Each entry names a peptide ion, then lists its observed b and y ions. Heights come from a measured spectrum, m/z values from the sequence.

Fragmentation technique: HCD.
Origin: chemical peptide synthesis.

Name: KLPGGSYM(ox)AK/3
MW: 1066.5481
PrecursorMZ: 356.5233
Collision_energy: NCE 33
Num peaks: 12
147.113 100 y1
218.150 67 y2
242.186 60 b2
264.628 8 y4^2
339.239 8 b3
365.185 99 y3
396.261 16 b4
453.282 16 b5
528.249 60 y4
615.281 16 y5
672.302 8 y6
729.324 12 y7

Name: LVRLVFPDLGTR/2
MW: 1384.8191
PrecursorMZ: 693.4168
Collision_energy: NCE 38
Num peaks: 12
175.119 72 y1
213.160 14 b2
369.261 14 b3
446.272 100 y4
587.341 6 y10^2
636.875 8 y11^2
658.352 19 y6
728.482 12 b6
805.420 14 y7
904.489 12 y8
940.561 55 b8
1017.573 22 y9

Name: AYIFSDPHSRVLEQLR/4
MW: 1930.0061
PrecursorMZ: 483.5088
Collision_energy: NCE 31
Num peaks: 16
175.119 7 y1
235.108 23 b2
348.192 5 b3
379.888 6 y9^3
412.239 38 y10^3
416.262 3 y3
479.592 5 y12^3
500.799 11 y8^2
528.615 17 y13^3
569.328 17 y9^2
582.292 2 b5
617.854 100 y10^2
658.388 2 y5
675.368 12 y11^2
718.884 62 y12^2
792.418 41 y13^2

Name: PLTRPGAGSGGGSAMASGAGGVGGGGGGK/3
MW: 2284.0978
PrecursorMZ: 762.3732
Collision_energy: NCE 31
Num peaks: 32
147.113 8 y1
204.134 8 y2
211.144 14 b2
261.156 3 y3
312.192 9 b3
318.177 10 y4
375.199 9 y5
432.220 22 y6
468.293 19 b4
476.254 7 b11^2
489.242 77 y7
504.765 22 b12^2
548.281 41 b13^2
583.799 55 b14^2
588.310 16 y8
645.331 24 y9
649.320 19 b15^2
684.838 6 b16^2
702.353 85 y10
728.354 12 b17^2
773.390 27 y11
830.411 58 y12
917.444 100 y13
988.481 59 y14
1008.522 9 b12
1037.988 12 y27^2
1095.554 18 b13
1119.521 16 y15
1166.591 48 b14
1190.558 10 y16
1297.632 14 b15
1368.669 7 b16

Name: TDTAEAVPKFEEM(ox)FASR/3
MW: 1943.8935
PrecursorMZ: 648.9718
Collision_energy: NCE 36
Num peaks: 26
175.119 12 y1
217.082 100 b2
262.151 9 y2
318.130 27 b3
333.188 11 y3
389.167 5 b4
443.192 1 y7^2
480.257 19 y4
516.726 1 y8^2
518.209 3 b5
580.774 29 y9^2
589.246 3 b6
627.292 13 y5
629.300 95 y10^2
678.834 8 y11^2
714.353 7 y12^2
756.334 14 y6
778.874 5 y13^2
814.393 2 y14^2
885.377 22 y7
922.430 1 y16^2
1032.446 54 y8
1160.541 9 y9
1257.593 41 y10
1356.662 1 y11
1427.699 1 y12

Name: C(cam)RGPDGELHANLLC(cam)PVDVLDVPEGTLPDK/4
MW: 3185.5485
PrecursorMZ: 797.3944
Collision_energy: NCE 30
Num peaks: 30
147.113 7 y1
262.140 3 y2
359.193 29 y3
428.724 33 y8^2
478.258 3 y9^2
478.570 2 b13^3
511.727 2 b9^2
531.914 4 b14^3
547.246 2 b10^2
586.240 7 b5
597.287 5 b16^3
604.267 15 b11^2
630.346 11 y6
660.809 32 b12^2
717.351 41 b13^2
759.388 8 y7
856.441 100 y8
895.427 9 b16^2
952.941 49 b17^2
955.509 11 y9
1002.475 18 b18^2
1022.447 4 b9
1070.536 23 y10
1083.062 3 y20^2
1116.530 20 b20^2
1166.065 7 b21^2
1183.620 11 y11
1282.689 3 y12
1397.716 4 y13
1433.695 5 b13

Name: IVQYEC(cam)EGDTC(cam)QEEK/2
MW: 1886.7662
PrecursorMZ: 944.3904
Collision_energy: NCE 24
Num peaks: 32
147.113 10 y1
213.160 31 b2
276.155 14 y2
341.218 86 b3
405.198 14 y3
504.282 17 b4
533.257 11 y4
628.232 11 y10^2
633.324 21 b5
692.753 4 y11^2
693.287 17 y5
774.285 10 y12^2
793.355 9 b6
794.335 30 y6
838.314 100 y13^2
887.848 16 y14^2
909.362 15 y7
922.398 14 b7
966.383 71 y8
979.419 4 b8
1094.446 6 b9
1095.426 37 y9
1195.494 6 b10
1255.457 84 y10
1355.524 2 b11
1384.499 66 y11
1483.583 3 b12
1547.562 94 y12
1612.625 5 b13
1675.621 16 y13
1741.668 2 b14
1774.689 1 y14

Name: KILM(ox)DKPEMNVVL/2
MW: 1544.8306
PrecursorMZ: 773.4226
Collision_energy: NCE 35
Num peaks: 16
132.102 29 y1
231.170 53 y2
242.186 74 b2
355.270 41 b3
486.265 25 b8^2
502.306 14 b4
551.785 47 b9^2
608.807 100 b10^2
617.333 59 b5
658.341 91 b11^2
745.428 71 b6
1044.539 14 y9
1102.563 14 b9
1216.606 16 b10
1304.659 71 y11
1417.743 23 y12

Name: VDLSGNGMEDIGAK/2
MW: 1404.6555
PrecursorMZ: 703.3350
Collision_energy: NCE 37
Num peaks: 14
147.113 45 y1
215.103 100 b2
218.150 24 y2
275.171 100 y3
328.187 21 b3
388.255 97 y4
503.282 54 y5
632.325 51 y6
763.365 16 y7
820.387 61 y8
934.430 19 y9
991.451 67 y10
1078.483 79 y11
1191.567 15 y12

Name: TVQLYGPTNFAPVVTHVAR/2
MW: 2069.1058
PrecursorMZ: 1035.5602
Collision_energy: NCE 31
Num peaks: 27
175.119 13 y1
201.123 23 b2
246.156 9 y2
329.182 91 b3
345.224 6 y3
442.266 31 b4
482.283 11 y4
583.331 21 y5
605.329 4 b5
662.351 4 b6
682.399 12 y6
704.888 5 y13^2
733.399 12 y14^2
781.468 3 y7
814.931 12 y15^2
871.473 3 y16^2
878.521 94 y8
949.558 52 y9
1096.626 27 y10
1121.563 3 b10
1192.600 3 b11
1210.669 15 y11
1311.717 6 y12
1408.770 54 y13
1465.791 100 y14
1628.854 38 y15
1741.938 9 y16

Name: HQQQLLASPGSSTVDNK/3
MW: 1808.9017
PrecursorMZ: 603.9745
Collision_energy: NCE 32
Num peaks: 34
131.081 2 y2^2
147.113 9 y1
197.595 2 b3^2
261.156 30 y2
261.625 28 b4^2
266.125 12 b2
318.167 51 b5^2
374.709 26 b6^2
376.183 16 y3
394.183 9 b3
410.227 9 b7^2
452.722 92 y9^2
453.743 7 b8^2
475.251 10 y4
496.238 17 y10^2
502.270 1 b9^2
522.242 70 b4
530.780 1 b10^2
574.296 1 b11^2
576.299 10 y5
588.299 1 y12^2
635.326 100 b5
663.331 13 y6
748.410 43 b6
750.363 17 y7
775.384 1 b15^2
807.384 39 y8
819.447 28 b7
832.405 2 b16^2
904.437 77 y9
906.479 20 b8
991.469 19 y10
1062.506 13 y11
1175.590 2 y12

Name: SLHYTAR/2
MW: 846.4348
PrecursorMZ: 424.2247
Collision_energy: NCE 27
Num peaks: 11
175.119 5 y1
201.123 5 b2
246.156 2 y2
324.167 100 y5^2
338.182 12 b3
347.204 15 y3
380.709 6 y6^2
501.246 1 b4
510.267 48 y4
602.293 11 b5
647.326 29 y5